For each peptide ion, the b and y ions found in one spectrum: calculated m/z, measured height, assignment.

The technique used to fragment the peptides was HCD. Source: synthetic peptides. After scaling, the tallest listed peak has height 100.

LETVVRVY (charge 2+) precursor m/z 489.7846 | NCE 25
182.081	6	y1
243.134	43	b2
281.150	2	y2
318.197	1	y5++
344.182	7	b3
349.713	2	b6++
368.721	3	y6++
399.248	1	b7++
433.243	1	y7++
437.251	7	y3
443.250	2	b4
536.319	24	y4
635.388	17	y5
698.420	3	b6
736.435	100	y6
797.488	4	b7
865.478	15	y7

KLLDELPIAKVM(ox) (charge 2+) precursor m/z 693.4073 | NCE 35
166.053	34	y1
242.186	16	b2
265.122	52	y2
337.699	3	y6++
355.270	20	b3
393.217	48	y3
405.242	5	b7++
464.254	43	y4
470.297	21	b4
577.338	4	y5
599.340	17	b5
610.884	13	b11++
674.391	100	y6
712.424	50	b6
787.475	14	y7
809.477	7	b7
916.517	6	y8
922.561	21	b8
993.598	32	b9
1031.544	15	y9
1121.693	6	b10
1144.628	19	y10
1220.761	3	b11
1257.712	5	y11

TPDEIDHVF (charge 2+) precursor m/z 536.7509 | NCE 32
166.086	19	y1
199.108	21	b2
265.155	22	y2
314.135	11	b3
402.214	15	y3
404.677	75	b7++
443.177	13	b4
454.211	9	b8++
486.227	100	y8++
517.241	16	y4
556.261	6	b5
630.325	14	y5
671.288	41	b6
759.367	19	y6
808.347	45	b7
874.394	57	y7
907.416	3	b8
971.447	16	y8

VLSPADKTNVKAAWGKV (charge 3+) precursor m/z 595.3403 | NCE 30
118.086	4	y1
213.160	54	b2
246.181	5	y2
300.192	18	b3
303.203	9	y3
380.229	3	y7++
429.763	1	y8++
489.282	7	y4
513.285	1	b10++
560.319	5	y5
583.309	2	b6
601.356	8	y11++
631.356	11	y6
658.870	7	y12++
694.388	12	y13++
742.915	70	y14++
759.451	6	y7
769.920	1	b15++
786.431	100	y15++
833.967	4	b16++
842.973	13	y16++
858.520	1	y8
926.494	1	b9
972.562	2	y9
1025.563	1	b10
1073.610	4	y10
1201.705	2	y11

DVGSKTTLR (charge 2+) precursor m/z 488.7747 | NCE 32
175.119	38	y1
215.103	24	b2
244.129	3	b5++
272.124	14	b3
288.203	4	y2
309.700	8	y5++
353.216	12	y6++
359.156	5	b4
381.727	96	y7++
389.251	10	y3
431.261	66	y8++
490.298	58	y4
618.393	26	y5
705.425	19	y6
762.447	100	y7